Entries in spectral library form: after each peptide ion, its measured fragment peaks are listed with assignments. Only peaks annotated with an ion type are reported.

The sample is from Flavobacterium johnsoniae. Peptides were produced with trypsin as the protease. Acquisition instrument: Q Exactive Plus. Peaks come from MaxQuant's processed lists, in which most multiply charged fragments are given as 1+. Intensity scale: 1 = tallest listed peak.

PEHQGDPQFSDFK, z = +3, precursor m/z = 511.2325
110.072; 0.150 = H immonium
120.081; 0.359 = F immonium
129.102; 0.191 = y1-H2O
130.086; 0.060 = y1-NH3
147.113; 0.146 = y1
186.088; 0.012 = internal-QG
198.123; 0.031 = internal-PQ-CO
207.113; 0.021 = internal-FS-CO
209.091; 0.011 = b2-H2O
226.118; 0.171 = internal-PQ
227.103; 0.012 = b2
235.108; 0.025 = internal-FS
246.614; 0.053 = b4 2+
249.098; 0.039 = internal-EH-H2O
266.124; 0.054 = internal-HQ
267.107; 0.043 = internal-EH
276.170; 0.037 = y2-H2O
294.181; 0.512 = y2
301.116; 0.024 = internal-QGD
332.123; 0.017 = internal-FSD-H2O
346.151; 0.020 = b3-H2O
350.135; 0.082 = internal-FSD
364.161; 0.120 = b3
373.186; 0.014 = internal-PQF
409.209; 0.048 = y3
436.682; 0.014 = b8-NH3 2+
438.173; 0.151 = internal-HQGD
492.220; 0.064 = b4
496.240; 0.173 = y4
549.241; 0.050 = b5
575.247; 0.120 = internal-PQFSD
625.301; 0.015 = y5-H2O
643.308; 0.416 = y5
646.254; 0.063 = b6-H2O
647.243; 0.189 = b6-NH3
664.268; 1.000 = b6
753.352; 0.021 = y6-H2O
754.342; 0.159 = y6-NH3
761.320; 0.015 = b7
771.365; 0.079 = y6
851.395; 0.117 = y7-NH3
861.383; 0.023 = a8
868.420; 0.328 = y7
889.380; 0.110 = b8
Estimated confidence: confident, 99%

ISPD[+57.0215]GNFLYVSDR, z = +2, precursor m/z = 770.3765
172.071; 0.012 = internal-GN
173.128; 0.043 = a2
175.119; 0.037 = y1
201.123; 0.029 = b2
270.108; 0.070 = internal-PD[+57.0215]
327.129; 0.023 = internal-PD[+57.0215]G
377.177; 0.046 = y3
441.170; 0.010 = internal-PD[+57.0215]GN
476.244; 0.055 = y4
588.239; 0.012 = internal-PD[+57.0215]GNF
639.308; 0.103 = y5
701.326; 0.023 = internal-PD[+57.0215]GNFL
752.396; 0.077 = y6
899.460; 0.056 = y7
1013.505; 0.046 = y8
1070.526; 0.151 = y9
1242.575; 0.087 = y10
1322.608; 0.047 = y11-NH3
1339.626; 1.000 = y11
1426.656; 0.101 = y12
Estimated confidence: probable, 90%

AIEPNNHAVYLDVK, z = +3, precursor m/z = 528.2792
110.071; 0.073 = H immonium
129.102; 0.373 = y1-H2O
130.086; 0.161 = y1-NH3
136.075; 0.159 = Y immonium
147.113; 0.338 = y1
157.133; 1.000 = a2
185.128; 0.349 = b2
201.123; 0.054 = internal-LD-CO
215.140; 0.046 = internal-IE-CO
229.118; 0.056 = internal-LD
243.136; 0.038 = internal-IE
246.180; 0.462 = y2
361.205; 0.099 = y3
633.314; 0.039 = internal-PNNHAV
637.354; 0.134 = y5
807.458; 0.054 = y7
1269.657; 0.398 = y11
1380.692; 0.340 = y12-H2O
Estimated confidence: confident, 99%

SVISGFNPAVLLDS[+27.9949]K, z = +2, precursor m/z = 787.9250
120.081; 0.360 = F immonium
129.102; 0.144 = y1-H2O
130.086; 0.036 = y1-NH3
147.112; 0.067 = y1
159.113; 0.579 = a2
169.097; 0.024 = b2-H2O
173.129; 0.049 = internal-IS-CO
183.112; 0.066 = internal-IS-H2O
187.108; 0.694 = b2
201.123; 0.164 = internal-IS
212.103; 0.072 = internal-NP
229.117; 0.032 = internal-LD
244.130; 0.035 = y2-H2O
262.116; 0.070 = internal-FN
262.141; 0.058 = y2
268.165; 0.080 = internal-PAV
300.191; 0.169 = b3
342.201; 0.026 = internal-LLD
369.215; 0.022 = b4-H2O
377.166; 0.111 = y3
382.206; 0.035 = internal-NPAV
387.224; 0.042 = b4
406.171; 0.070 = internal-SGFN
490.250; 0.156 = y4
494.337; 0.026 = internal-PAVLL
603.336; 0.412 = y5
609.362; 0.064 = internal-PAVLLD
702.399; 0.157 = y6
773.439; 0.039 = y7
870.493; 1.000 = y8
1131.606; 0.149 = y10
1188.631; 0.404 = y11
1275.656; 0.934 = y12
1388.752; 0.184 = y13
Estimated confidence: probable, 90%